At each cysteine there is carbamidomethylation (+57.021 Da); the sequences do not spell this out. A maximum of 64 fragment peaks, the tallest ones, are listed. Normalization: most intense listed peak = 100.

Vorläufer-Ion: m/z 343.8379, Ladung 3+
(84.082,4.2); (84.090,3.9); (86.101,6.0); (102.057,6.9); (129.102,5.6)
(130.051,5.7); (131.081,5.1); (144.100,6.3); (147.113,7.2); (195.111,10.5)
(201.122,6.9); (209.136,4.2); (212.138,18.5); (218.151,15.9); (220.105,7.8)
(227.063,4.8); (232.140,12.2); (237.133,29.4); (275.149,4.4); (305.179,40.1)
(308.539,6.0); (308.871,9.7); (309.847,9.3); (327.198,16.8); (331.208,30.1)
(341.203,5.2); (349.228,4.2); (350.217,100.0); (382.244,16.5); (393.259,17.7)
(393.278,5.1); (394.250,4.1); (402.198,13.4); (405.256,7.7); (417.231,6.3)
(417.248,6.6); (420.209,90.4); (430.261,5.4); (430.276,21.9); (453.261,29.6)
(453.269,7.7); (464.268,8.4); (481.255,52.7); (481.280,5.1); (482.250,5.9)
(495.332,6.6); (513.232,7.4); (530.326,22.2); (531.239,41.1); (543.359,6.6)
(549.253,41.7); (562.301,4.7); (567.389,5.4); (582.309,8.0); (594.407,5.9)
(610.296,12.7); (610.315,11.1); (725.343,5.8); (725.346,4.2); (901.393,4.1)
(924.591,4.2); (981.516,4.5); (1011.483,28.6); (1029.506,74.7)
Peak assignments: 147.113: y1; 218.151: y2; 305.179: y3; 420.209: y4; 549.253: y5; 237.133: b2; 350.217: b3; 481.255: b4; 610.296: b5; 129.102: y1-H2O; 201.122: y2-NH3; 402.198: y4-H2O; 531.239: y5-H2O; 209.136: a2; 453.261: a4
Sequence: VHLMEDSAK (99%)
PTMs: none
Formula: C43H72N12O15S
Theoretical neutral mass: 1028.4961 Da
Precursor mass error: -4.1 ppm
Intensity explained: 50%
Observed mass: 1028.492 Da
Order not fixed by the main ion series: V1-H2

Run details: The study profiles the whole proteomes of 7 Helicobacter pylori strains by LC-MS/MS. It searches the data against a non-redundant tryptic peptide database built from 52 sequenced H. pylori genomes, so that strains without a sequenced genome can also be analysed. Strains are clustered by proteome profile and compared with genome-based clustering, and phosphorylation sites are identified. Sample conditions: organism: Helicobacter pylori. Proteolysis was carried out with trypsin.